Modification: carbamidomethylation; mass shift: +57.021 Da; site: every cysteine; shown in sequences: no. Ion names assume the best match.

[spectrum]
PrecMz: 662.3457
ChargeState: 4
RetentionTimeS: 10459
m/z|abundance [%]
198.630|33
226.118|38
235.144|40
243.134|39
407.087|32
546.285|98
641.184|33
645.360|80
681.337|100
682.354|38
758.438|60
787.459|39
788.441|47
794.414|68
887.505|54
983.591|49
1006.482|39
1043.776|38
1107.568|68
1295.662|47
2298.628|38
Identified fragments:
546.285	y4
645.360	y5 +V
758.438	y6 +L
1107.568	y9 +GYE
681.337	b6
794.414	b7 +I
243.134	int IE
Top candidate: MHLADLIETTLIGMGYELVELER
Confidence: 0.90
Alternative assignments: none
Modifications: none; Molecular formula: C117H192N28O37S2; Theoretical neutral mass: 2645.3445 Da; Precursor mass error: +3.5 ppm; Explained intensity: 48%; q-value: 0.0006; Protein: Ribosome maturation factor RimP (rimP, Q1LLR4); Residues: 1-23; Neutral mass: 2645.354 Da

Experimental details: Organism(s): Cupriavidus metallidurans CH34. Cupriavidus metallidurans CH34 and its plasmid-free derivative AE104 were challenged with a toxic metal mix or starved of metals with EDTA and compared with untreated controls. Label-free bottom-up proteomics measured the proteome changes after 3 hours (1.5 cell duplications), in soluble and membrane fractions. Proteins were proteolysed with trypsin. Mass spectrometer Orbitrap Exploris 480, fragmentation HCD.